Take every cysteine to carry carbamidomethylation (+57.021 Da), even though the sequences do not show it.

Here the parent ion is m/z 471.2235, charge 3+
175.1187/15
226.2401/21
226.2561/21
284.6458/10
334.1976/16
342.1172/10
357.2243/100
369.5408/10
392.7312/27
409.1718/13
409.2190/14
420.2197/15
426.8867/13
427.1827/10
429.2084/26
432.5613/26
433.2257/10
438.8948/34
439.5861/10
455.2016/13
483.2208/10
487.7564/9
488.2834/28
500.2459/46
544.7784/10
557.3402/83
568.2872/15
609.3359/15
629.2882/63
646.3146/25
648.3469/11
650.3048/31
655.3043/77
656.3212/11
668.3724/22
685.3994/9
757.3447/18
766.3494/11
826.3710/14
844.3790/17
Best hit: KGQDAEQSLLS(+79.97)R [99%]
Elemental formula: C54H95N18O24P | Monoisotopic mass: 1410.6504 Da | Error: -1.2 ppm | Share of listed intensity explained: 49% | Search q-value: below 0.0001 | Precursor neutral mass: 1410.649 Da | Order taken from the database: K1-D4
Peak labels:
| m/z | ion |
|---|---|
| 357.2243 | y3-H3PO4 |
| 557.3402 | y5-H3PO4 |
| 629.2882 | b6 |
| 500.2459 | b5 |
| 429.2084 | b4 |
| 757.3447 | b7 |
| 844.3790 | b8 |
| 175.1187 | y1 |
| 568.2872 | y4 |
| 826.3710 | b8-H2O |
| 455.2016 | y3 |
| 766.3494 | y6-NH3 |
| 483.2208 | b5-NH3 |
| 284.6458 | y4++ |
| 342.1172 | y2 |
| 685.3994 | y6-H3PO4 |

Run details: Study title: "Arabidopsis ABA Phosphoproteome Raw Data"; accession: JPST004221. Organism: Arabidopsis thaliana. The proteins had been digested by trypsin. Peptides were fragmented with HCD and the spectra were recorded on Q Exactive.